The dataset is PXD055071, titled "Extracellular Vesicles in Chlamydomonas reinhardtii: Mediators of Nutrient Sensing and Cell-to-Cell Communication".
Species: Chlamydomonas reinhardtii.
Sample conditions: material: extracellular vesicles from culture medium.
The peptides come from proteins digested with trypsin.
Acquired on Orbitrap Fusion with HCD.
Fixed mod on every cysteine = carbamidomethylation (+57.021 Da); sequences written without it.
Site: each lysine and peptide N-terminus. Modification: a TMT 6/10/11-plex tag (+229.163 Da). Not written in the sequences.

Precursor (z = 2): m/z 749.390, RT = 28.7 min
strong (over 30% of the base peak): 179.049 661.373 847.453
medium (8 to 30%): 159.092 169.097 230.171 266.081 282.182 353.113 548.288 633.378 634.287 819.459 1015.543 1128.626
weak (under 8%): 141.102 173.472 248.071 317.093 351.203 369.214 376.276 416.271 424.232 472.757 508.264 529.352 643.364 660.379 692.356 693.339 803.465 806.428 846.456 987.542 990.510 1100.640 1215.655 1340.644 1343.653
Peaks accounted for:
cleaved tag	230.171
b(2)+	508.264
y(5)+	692.356
b(4)+	693.339
b(5)+	806.428
y(8)+	990.510
Shortlist:
  YDNALPFLCR, 0.90
Modifications: only the fixed ones
Elemental formula: C65[13C]4H105N16[15N]O18S
Theoretical neutral mass: 1496.7649 Da
Share of listed intensity explained: 8%
Bonds covered: 3 of 9
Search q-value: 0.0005
From protein: C-type lectin domain-containing protein (CHLRE_01g024650v5, A0A2K3E6A5)
Protein positions: 765-774
Measured neutral mass: 1496.765 Da